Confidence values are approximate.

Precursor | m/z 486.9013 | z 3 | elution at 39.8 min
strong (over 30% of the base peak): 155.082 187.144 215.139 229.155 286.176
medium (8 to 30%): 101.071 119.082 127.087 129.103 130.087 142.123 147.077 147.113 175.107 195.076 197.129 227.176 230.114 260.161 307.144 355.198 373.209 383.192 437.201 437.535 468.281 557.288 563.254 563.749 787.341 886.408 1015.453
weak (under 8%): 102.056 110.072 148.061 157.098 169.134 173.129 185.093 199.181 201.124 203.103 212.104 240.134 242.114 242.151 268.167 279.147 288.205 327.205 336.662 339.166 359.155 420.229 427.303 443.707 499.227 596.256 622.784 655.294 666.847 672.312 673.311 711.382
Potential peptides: {"ITTQEVDDHIC(+57.02)K": "99%"}
Modified residues: carbamidomethylation on C11
Precursor mass error: +0.0 ppm
Intensity explained: 38%
Stretches of unproven order: T3-Q4
Peak identities: Imm-Q at 101.071 | Imm-E at 102.056 | Imm-H at 110.072 | y1-18 at 129.103 | y1-17 at 130.087 | y1 at 147.113 | a2 at 187.144 | b2-18 at 197.129 | b2 at 215.139 | y4^2 at 279.147 | y2 at 307.144 | y5^2 at 336.662 | internal TQE at 359.155 | y3 at 420.229 | y7^2 at 443.707 | y8-18^2 at 499.227 | y4 at 557.288 | y9-18^2 at 563.254 | y9-17^2 at 563.749 | y10^2 at 622.784 | y5-17 at 655.294 | y5 at 672.312 | y11^2 at 673.311 | y6 at 787.341 | y7 at 886.408 | y8 at 1015.453

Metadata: Species: Marchantia polymorpha. The proteins had been digested by trypsin. Instrument: Q Exactive (fragmentation by HCD).